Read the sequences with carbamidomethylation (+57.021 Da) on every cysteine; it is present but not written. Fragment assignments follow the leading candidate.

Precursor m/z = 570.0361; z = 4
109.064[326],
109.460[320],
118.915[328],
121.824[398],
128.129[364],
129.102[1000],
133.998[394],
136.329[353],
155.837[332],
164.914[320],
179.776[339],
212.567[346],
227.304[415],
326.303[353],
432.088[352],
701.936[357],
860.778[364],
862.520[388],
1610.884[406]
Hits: no confident match
Precursor neutral mass: 2276.115 Da

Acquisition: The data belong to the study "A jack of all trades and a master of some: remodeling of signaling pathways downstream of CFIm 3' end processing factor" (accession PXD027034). The sample is from Homo sapiens. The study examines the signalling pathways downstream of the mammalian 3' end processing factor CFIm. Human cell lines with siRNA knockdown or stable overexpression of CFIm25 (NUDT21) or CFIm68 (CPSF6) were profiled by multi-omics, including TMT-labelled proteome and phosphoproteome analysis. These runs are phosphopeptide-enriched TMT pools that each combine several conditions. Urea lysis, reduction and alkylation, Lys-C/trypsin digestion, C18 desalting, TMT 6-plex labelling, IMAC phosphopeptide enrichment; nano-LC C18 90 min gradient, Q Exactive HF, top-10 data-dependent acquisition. The mass spectrometer was Q Exactive HF.